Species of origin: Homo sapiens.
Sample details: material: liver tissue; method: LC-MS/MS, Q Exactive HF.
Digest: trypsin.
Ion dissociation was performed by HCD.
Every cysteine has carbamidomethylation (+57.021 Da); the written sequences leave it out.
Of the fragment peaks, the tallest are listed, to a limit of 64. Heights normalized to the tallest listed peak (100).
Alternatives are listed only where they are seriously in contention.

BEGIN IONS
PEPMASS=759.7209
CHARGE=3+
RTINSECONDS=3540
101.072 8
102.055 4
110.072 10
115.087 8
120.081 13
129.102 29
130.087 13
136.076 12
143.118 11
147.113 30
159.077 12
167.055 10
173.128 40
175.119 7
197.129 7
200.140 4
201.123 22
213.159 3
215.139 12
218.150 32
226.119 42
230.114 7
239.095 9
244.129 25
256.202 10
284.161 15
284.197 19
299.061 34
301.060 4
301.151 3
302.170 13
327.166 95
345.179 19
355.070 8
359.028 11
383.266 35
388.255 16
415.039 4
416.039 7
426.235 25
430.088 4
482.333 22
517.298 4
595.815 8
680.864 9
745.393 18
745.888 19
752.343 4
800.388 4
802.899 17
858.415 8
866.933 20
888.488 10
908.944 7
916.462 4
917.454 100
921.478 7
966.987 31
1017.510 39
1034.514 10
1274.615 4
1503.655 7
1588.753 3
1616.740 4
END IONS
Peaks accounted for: y1 +K 147.113, y2 +A 218.150, y4 +GL 388.255, y5 +E 517.298, y10 1034.514, y11(2+) +R 595.815, y13(2+) +GI 680.864, y14(2+) +E 745.393, y15(2+) +D 802.899, y16(2+) +Q 866.933, y17(2+) +T 917.454, y18(2+) +V 966.987, y19(2+) +T 1017.510, b2 +[Carbamyl]-SI 244.129, b3 +T 345.179, y1-H2O 129.102, y1-NH3 130.087, y2-H2O 200.140, y2-NH3 201.123, y16-NH3(2+) 858.415, y17-NH3(2+) 908.944, b2-H2O 226.119, b3-H2O 327.166, b4-H2O 426.235, int. IT-H2O 197.129, int. IT 215.139, int. TQ 230.114, int. TVT-H2O 284.161, int. TVT 302.170, Imm-Q 101.072, Imm-E 102.055, y14(2+) iso1 745.888
Assignment: [Carbamyl]-SITVTQDEGIRPSTTMEGLAK
Confidence: 0.99
Other candidates: none close
Formula: C94H161N27O36S
Calculated monoisotopic mass: 2276.1318 Da
Error: +4.0 ppm
Intensity explained: 67%
From protein: 3-ketoacyl-CoA thiolase, peroxisomal (ACAA1, P09110)
Taxon: Homo sapiens